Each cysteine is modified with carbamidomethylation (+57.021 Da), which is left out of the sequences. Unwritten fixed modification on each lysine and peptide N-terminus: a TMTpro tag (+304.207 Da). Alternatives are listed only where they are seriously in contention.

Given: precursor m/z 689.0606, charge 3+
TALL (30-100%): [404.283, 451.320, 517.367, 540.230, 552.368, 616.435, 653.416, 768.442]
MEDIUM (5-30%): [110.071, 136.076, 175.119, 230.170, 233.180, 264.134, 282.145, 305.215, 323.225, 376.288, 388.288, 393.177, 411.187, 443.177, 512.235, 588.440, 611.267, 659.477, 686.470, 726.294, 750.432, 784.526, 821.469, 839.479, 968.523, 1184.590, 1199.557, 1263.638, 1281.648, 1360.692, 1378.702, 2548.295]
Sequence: VLVAPPSEEAN[+0.9840]TTK [99%]
Elemental formula: C79[13C]14H155N17[15N]4O30; Monoisotopic mass: 2064.1600 Da; Precursor mass error: -0.0 ppm; Matched intensity: 81%; Cleavages seen: 12 of 13; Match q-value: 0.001; Neutral mass: 2064.160 Da
Fragment assignments:
m/z 451.320: y1 +K
m/z 552.368: y2 +T
m/z 653.416: y3 +T
m/z 768.442: y4 +N[+0.9840]
m/z 839.479: y5 +A
m/z 968.523: y6 +E
m/z 1184.590: y8 +SE
m/z 1281.648: y9 +P
m/z 1378.702: y10 +P
m/z 404.283: b1 +V
m/z 517.367: b2 +L
m/z 616.435: b3 +V
m/z 784.526: b5 +AP
m/z 750.432: y4-H2O
m/z 821.469: y5-H2O
m/z 1263.638: y9-H2O
m/z 1360.692: y10-H2O
m/z 376.288: a1
m/z 588.440: a3
m/z 264.134: internal PPS-H2O
m/z 282.145: internal PPS
m/z 411.187: internal PPSE
m/z 443.177: internal PSEE
m/z 540.230: internal PPSEE
m/z 611.267: internal PPSEEA
m/z 305.215: tag ion

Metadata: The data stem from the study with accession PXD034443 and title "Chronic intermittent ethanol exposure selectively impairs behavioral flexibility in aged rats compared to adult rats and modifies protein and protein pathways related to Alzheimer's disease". In terms of species, the sample is from Rattus norvegicus. Recorded for this sample: material: hippocampus; time: aged (70 weeks old at start); tmt mix: ethanol gavage and water gavage rats; fraction: 1. The digesting enzyme was trypsin. For these measurements the instrument was Q Exactive HF.